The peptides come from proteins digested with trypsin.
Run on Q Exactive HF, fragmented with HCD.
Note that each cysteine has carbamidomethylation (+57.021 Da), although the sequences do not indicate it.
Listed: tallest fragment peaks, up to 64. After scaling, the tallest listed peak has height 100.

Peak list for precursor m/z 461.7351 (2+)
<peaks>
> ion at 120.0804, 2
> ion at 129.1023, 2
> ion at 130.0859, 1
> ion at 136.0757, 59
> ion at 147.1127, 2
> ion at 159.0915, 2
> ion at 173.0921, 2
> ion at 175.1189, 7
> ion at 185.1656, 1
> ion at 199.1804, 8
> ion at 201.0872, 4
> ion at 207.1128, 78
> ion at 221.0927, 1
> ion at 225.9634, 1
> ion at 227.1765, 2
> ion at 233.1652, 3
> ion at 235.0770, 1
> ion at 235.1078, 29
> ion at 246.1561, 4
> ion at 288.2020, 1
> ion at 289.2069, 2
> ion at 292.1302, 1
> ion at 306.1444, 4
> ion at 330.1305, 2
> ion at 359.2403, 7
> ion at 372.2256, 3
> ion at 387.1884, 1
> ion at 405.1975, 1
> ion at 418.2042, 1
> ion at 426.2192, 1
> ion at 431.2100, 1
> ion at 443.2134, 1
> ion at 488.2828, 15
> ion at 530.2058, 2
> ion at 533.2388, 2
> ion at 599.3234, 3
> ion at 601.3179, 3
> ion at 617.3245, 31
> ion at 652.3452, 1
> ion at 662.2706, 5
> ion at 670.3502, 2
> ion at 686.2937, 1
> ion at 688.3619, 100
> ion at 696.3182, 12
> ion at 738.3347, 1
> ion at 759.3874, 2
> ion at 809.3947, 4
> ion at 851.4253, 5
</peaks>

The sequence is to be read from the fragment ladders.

Precursor m/z = 461.7351, charge = 2+, neutral mass = 921.456 Da.

Reading the y ions from the C-terminus, with water plus a proton (19.018) as the start:
y1 175.1189: +156.1011 = R
y2 246.1561: +71.0372 = A
y3 359.2403: +113.0842 = L/I
y4 488.2828: +129.0425 = E
y5 617.3245: +129.0417 = E
y6 688.3619: +71.0374 = A
y7 851.4253: +163.0634 = Y
Step from the final y ion to the whole peptide (MH+): 71.04 = A

Here is the b series, read from the N-terminus and starting from a proton (1.007):
b2 235.1078: +234.1005 = a gap, perhaps A + Y, or F + S, or H + P
b3 306.1444: +71.0366 = A

The assignment is AYAEELAR, and calculation gives its mass as 921.456 Da. The mass differences alone cannot distinguish L from I.

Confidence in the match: 99%
Ion assignments: 175.1189 -> y1 +R, 246.1561 -> y2 +A, 359.2403 -> y3 +L, 488.2828 -> y4 +E, 617.3245 -> y5 +E, 688.3619 -> y6 +A, 851.4253 -> y7 +Y, 426.2192 -> y7^2+, 235.1078 -> b2 +AY, 306.1444 -> b3 +A, 670.3502 -> y6-H2O, 207.1128 -> a2, 173.0921 -> internal AE-CO, 201.0872 -> internal AE, 330.1305 -> internal AEE, 443.2134 -> internal AEEL, 136.0757 -> Imm-Y